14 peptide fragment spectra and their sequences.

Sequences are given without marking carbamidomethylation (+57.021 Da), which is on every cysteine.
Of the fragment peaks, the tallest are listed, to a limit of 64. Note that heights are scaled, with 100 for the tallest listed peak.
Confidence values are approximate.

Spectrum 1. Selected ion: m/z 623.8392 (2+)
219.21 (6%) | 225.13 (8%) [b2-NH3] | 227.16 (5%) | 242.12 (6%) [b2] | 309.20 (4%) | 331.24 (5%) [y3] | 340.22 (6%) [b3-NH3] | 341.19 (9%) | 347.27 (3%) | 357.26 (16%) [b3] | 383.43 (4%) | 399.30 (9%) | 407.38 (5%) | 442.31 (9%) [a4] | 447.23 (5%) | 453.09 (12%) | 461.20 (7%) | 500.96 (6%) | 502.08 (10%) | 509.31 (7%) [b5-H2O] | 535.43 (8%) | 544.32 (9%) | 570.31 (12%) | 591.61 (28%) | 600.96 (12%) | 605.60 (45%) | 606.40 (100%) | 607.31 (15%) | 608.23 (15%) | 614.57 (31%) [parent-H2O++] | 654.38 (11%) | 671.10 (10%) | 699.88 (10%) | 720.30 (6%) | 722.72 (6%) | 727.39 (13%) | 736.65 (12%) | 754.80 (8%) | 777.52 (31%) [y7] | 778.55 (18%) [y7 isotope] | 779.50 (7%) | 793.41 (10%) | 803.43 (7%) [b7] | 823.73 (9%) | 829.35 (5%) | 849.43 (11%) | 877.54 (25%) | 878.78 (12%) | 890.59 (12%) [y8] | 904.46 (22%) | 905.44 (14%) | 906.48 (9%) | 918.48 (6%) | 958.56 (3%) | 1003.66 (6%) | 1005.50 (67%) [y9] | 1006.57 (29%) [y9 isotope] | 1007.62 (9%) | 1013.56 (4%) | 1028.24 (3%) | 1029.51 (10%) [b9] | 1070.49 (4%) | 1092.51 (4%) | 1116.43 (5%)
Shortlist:
* LQDLGM[Oxidation]ELLAK (firm, 99%)
Precursor mass error: -0.0 ppm; Organism: Homo sapiens; Stretches of unproven order: L1-Q2, G5-E7, A10-K11

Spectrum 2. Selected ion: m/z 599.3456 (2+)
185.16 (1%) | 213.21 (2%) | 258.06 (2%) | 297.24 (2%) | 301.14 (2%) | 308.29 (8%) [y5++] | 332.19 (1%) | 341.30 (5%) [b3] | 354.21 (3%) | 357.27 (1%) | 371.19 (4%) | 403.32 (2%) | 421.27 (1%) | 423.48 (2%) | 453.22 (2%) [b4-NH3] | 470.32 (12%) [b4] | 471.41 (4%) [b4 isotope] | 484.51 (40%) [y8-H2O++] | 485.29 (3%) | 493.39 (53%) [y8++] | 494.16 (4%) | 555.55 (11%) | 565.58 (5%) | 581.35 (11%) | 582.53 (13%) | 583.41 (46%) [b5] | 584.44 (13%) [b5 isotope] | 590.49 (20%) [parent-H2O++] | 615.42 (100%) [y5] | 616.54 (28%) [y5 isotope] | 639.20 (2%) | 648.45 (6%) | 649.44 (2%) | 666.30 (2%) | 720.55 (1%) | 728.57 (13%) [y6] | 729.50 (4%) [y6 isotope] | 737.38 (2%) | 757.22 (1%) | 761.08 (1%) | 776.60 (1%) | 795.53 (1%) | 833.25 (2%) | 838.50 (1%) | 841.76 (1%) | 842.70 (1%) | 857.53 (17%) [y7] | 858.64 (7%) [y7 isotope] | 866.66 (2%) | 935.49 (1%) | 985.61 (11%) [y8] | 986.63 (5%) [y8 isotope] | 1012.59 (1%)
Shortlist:
* LVQEIPETLR (good, 90%)
Precursor mass error: +0.1 ppm; Organism: Homo sapiens; Stretches of unproven order: L1-V2, P6-R10

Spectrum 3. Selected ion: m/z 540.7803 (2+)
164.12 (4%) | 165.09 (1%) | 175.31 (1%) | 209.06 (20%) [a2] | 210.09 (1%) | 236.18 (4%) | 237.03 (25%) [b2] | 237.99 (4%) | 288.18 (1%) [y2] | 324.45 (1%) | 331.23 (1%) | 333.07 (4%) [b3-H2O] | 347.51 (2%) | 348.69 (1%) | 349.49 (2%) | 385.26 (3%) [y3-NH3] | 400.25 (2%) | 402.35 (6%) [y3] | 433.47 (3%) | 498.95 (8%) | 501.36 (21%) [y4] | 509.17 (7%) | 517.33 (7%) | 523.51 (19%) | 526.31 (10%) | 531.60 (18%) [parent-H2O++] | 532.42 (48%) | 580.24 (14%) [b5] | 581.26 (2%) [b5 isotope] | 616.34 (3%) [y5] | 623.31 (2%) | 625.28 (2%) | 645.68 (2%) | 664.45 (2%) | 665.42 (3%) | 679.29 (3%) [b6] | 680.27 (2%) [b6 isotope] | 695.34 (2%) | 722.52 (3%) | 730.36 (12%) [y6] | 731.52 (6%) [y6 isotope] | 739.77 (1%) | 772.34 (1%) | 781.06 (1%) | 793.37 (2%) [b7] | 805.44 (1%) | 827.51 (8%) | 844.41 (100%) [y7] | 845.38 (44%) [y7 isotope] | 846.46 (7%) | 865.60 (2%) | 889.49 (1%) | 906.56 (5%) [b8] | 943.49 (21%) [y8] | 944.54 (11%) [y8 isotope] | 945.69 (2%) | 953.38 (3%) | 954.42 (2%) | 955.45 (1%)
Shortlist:
* HVNNDVNLR (firm, 99%)
Precursor mass error: -1.1 ppm; Organism: Homo sapiens; Stretches of unproven order: none

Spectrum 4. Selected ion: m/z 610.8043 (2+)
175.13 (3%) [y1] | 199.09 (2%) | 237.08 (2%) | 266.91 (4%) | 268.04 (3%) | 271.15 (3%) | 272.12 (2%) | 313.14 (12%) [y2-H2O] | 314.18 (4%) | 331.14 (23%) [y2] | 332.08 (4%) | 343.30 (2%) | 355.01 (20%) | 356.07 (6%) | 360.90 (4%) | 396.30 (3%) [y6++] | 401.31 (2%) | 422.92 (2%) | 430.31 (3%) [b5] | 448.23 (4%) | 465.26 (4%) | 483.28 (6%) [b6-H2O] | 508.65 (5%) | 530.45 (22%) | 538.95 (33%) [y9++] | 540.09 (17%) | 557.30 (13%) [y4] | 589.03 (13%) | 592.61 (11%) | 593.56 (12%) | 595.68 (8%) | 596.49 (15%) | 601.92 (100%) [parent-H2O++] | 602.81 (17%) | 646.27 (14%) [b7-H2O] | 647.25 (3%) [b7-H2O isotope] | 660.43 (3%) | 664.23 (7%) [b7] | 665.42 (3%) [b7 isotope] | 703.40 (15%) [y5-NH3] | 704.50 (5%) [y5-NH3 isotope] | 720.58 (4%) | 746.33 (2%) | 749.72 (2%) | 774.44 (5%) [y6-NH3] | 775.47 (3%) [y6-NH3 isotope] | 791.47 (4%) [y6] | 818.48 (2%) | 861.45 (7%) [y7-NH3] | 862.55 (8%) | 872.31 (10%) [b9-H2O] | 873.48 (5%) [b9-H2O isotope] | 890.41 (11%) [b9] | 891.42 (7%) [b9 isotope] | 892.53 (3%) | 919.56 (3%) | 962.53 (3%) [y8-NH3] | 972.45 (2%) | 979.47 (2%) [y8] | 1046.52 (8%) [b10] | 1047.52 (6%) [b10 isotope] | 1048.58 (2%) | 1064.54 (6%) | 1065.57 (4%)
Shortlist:
* GSPTSAYPERR (firm, 99%)
Precursor mass error: -0.4 ppm; Organism: Homo sapiens; Stretches of unproven order: G1-S2, T4-S5, A6-Y7, P8-E9

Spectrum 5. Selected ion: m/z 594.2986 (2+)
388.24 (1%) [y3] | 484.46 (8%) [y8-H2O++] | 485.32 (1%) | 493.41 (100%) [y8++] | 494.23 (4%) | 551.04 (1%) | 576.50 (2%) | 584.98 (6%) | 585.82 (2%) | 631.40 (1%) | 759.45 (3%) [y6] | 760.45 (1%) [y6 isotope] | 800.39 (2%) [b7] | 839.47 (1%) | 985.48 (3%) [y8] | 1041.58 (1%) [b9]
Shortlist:
* SDPEQNEKLK (firm, 99%)
Precursor mass error: -0.3 ppm; Organism: Homo sapiens; Stretches of unproven order: S1-D2, P3-E4, Q5-E7, K8-L9

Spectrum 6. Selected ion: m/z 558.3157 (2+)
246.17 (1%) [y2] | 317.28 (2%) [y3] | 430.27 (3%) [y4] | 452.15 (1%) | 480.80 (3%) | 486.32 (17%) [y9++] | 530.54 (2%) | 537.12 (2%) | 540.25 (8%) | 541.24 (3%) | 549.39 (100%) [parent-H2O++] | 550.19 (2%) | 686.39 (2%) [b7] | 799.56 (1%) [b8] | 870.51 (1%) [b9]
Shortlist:
* GSPM[Oxidation]ALLLAAR (good, 90%)
Precursor mass error: -0.0 ppm; Organism: Homo sapiens; Stretches of unproven order: G1-S2, P3-L7, A10-R11

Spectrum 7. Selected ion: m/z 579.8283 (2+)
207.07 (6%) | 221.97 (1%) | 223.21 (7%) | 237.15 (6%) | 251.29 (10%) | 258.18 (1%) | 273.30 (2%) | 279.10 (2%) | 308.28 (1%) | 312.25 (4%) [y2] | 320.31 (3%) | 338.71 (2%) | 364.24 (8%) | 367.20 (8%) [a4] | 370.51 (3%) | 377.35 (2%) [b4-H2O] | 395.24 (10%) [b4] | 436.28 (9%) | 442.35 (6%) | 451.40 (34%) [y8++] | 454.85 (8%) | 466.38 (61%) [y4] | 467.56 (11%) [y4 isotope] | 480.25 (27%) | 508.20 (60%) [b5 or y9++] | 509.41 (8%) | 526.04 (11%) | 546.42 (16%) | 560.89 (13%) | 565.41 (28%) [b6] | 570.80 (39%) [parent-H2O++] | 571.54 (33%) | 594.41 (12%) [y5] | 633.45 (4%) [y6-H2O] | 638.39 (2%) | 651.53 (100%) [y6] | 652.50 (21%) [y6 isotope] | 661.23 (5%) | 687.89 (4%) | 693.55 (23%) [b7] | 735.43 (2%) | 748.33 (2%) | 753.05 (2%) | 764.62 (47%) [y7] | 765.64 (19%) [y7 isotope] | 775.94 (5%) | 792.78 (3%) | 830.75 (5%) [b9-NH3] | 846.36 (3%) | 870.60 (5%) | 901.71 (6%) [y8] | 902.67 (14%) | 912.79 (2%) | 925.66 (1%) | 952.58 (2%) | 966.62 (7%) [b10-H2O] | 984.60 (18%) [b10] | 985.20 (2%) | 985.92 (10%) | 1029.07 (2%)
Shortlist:
* SGLHLGKPGHR (firm, 99%)
Precursor mass error: +0.2 ppm; Organism: Homo sapiens; Stretches of unproven order: S1-L3, P8-G9

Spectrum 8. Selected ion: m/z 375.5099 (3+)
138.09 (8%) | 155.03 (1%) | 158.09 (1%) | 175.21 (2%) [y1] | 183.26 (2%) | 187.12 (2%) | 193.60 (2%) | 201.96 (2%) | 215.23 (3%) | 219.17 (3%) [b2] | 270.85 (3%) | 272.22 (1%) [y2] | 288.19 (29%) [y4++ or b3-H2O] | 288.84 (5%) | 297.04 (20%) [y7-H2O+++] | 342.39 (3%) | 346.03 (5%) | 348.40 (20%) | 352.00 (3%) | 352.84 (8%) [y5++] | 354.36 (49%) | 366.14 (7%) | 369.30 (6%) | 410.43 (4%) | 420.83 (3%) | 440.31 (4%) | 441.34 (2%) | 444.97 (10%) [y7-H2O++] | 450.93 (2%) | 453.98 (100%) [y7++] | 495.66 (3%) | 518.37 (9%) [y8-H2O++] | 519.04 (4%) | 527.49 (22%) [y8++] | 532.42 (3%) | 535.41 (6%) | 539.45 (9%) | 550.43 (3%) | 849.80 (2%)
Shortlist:
* AM[Oxidation]SDEFRPR (firm, 99%)
Precursor mass error: -0.2 ppm; Organism: Homo sapiens; Stretches of unproven order: S3-D4, E5-R7

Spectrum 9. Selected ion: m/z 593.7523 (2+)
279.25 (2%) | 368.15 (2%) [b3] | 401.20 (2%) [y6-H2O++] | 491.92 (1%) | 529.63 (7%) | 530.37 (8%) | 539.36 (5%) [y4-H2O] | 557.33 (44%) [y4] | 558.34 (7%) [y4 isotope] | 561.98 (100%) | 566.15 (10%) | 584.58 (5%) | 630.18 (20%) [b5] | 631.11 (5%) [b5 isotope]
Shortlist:
* M[Oxidation]GYM[Oxidation]DPRER (good, 90%)
Precursor mass error: -0.5 ppm; Organism: Homo sapiens; Stretches of unproven order: M1-Y3, M4-D5, P6-R9

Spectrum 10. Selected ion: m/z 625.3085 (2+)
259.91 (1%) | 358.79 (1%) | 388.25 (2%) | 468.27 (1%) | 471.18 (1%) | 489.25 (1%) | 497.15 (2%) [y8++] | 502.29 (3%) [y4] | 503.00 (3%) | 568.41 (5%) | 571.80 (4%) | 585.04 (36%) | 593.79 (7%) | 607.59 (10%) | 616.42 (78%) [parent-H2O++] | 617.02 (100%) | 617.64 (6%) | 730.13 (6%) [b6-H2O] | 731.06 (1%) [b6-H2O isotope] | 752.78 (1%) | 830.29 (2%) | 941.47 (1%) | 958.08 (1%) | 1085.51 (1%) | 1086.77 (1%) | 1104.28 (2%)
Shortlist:
* QEM[Oxidation]LDDVQKK (good, 90%)
Precursor mass error: +0.4 ppm; Organism: Homo sapiens; Stretches of unproven order: Q1-E2, M3-D6, V7-K10

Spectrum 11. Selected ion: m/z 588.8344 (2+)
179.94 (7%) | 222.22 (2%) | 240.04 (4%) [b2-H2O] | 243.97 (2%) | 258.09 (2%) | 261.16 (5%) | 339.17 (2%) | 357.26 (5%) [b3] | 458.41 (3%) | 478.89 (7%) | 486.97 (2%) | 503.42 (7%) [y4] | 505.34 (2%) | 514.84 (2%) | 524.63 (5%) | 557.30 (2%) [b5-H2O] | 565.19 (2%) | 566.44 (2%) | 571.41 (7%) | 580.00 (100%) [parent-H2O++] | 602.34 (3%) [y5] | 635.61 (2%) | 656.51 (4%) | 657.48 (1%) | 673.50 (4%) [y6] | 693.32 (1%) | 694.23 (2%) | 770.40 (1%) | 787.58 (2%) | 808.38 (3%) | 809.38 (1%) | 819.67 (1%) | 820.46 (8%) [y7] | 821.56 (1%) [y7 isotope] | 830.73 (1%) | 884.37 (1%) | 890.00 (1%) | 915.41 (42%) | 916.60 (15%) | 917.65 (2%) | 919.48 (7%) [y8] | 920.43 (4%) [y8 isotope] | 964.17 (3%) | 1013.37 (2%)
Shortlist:
* EKVFAVLNEK (firm, 98%)
Precursor mass error: -0.7 ppm; Organism: Homo sapiens; Stretches of unproven order: E1-K2, L7-K10

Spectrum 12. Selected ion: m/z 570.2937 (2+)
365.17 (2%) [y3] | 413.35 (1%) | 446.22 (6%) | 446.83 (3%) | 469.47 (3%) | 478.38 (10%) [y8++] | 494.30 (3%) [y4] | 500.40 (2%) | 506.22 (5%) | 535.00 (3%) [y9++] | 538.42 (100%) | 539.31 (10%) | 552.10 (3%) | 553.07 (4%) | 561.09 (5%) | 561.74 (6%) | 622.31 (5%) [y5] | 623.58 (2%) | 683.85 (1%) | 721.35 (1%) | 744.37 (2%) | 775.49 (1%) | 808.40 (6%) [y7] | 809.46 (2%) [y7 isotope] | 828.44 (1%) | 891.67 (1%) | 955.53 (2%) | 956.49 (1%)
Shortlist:
* ALM[Oxidation]SVKEM[Oxidation]AK (firm, 99%)
Precursor mass error: +0.2 ppm; Organism: Homo sapiens; Stretches of unproven order: S4-V5, M8-K10

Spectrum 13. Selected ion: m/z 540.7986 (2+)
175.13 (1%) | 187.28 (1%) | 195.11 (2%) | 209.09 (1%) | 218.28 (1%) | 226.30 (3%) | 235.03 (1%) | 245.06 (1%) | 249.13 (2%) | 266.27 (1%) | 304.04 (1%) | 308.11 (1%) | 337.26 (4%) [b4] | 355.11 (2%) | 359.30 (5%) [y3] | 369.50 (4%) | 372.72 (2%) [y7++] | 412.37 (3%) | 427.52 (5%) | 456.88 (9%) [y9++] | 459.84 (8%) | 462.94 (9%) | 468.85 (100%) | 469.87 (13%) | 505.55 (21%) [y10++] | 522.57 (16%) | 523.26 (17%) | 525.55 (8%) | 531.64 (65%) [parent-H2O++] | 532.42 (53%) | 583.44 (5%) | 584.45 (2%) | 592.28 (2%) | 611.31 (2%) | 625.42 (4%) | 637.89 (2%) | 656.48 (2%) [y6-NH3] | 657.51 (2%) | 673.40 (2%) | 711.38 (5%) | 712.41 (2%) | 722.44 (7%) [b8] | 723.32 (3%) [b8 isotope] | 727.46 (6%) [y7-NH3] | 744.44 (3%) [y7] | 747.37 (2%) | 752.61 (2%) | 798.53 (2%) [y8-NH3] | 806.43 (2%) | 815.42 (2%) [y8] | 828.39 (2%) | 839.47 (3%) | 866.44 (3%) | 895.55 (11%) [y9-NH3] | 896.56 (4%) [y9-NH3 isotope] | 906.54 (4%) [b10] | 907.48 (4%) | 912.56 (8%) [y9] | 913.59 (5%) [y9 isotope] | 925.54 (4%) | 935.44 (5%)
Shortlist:
* APPAASARPSR (firm, 99%)
Precursor mass error: -0.9 ppm; Organism: Homo sapiens; Stretches of unproven order: A5-R8, P9-S10

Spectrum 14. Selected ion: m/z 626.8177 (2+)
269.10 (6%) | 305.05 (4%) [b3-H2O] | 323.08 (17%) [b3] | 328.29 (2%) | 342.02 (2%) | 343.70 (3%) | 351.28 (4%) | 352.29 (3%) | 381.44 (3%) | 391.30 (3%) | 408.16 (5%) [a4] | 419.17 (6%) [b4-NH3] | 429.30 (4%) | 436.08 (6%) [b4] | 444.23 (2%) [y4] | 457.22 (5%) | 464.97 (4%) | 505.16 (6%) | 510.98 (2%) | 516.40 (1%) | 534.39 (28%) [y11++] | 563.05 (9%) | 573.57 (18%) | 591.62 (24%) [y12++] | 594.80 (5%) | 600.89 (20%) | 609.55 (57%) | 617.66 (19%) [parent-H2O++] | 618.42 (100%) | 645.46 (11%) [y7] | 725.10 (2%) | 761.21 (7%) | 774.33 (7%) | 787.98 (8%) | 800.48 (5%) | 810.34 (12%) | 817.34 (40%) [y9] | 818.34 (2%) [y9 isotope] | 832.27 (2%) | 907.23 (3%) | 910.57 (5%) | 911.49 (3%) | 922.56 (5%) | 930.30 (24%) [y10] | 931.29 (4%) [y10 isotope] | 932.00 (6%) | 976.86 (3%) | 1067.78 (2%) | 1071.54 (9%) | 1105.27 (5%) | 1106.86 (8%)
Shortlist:
* ANHLGDSGGTPVK (firm, 99%)
Precursor mass error: +0.1 ppm; Organism: Homo sapiens; Stretches of unproven order: G5-D6, S7-G9, T10-K13

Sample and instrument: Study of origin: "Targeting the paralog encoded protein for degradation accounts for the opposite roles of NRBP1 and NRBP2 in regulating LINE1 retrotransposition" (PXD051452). Source species: Homo sapiens. The study asks how the paralogous pseudokinases NRBP1 and NRBP2 regulate LINE1 retrotransposition. Endogenous NRBP1/2 was immunoprecipitated from MCF-7 cells with an antibody recognising both proteins and compared with a normal rabbit IgG control, in three replicates, to define the interactome. The sample was digested using trypsin. The fragment scans are low resolution (about ±0.5 m/z).